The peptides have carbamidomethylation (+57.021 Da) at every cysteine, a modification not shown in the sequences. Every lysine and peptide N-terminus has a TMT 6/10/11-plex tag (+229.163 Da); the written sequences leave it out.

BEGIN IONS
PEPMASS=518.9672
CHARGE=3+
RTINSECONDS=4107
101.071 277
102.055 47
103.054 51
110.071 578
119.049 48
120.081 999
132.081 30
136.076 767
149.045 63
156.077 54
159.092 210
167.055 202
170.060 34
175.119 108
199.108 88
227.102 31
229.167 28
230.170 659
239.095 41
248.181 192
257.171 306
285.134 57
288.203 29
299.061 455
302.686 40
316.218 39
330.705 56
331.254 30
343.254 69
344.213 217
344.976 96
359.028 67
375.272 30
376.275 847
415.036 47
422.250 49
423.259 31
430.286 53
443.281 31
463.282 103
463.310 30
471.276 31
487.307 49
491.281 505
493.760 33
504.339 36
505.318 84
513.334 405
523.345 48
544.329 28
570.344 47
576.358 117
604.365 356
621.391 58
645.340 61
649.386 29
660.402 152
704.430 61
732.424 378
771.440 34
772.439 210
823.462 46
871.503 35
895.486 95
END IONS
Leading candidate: NFLQYFHK
P(correct): 0.99
Modified residues: only the fixed ones
Chemical formula: C70[13C]8H113N15[15N]2O16
Monoisotopic mass: 1553.8760 Da
Bond coverage: 7 of 7
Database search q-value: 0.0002
Order taken from the database: none
Explained peaks:
m/z 376.275: y1
m/z 513.334: y2
m/z 257.171: y2²⁺
m/z 660.402: y3
m/z 330.705: y3²⁺
m/z 823.462: y4
m/z 344.213: b1
m/z 491.281: b2
m/z 604.365: b3
m/z 732.424: b4
m/z 895.486: b5
m/z 316.218: a1
m/z 463.282: a2
m/z 704.430: a4
m/z 285.134: int FH
m/z 101.071: imm. Q
m/z 110.071: imm. H
m/z 120.081: imm. F
m/z 136.076: imm. Y
m/z 230.170: tag ion

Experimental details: The biological material was derived from Oreochromis niloticus niloticus. Experimental condition: fraction: 10. Proteolysis was carried out with trypsin. MS instrument: Q Exactive | fragmentation: HCD.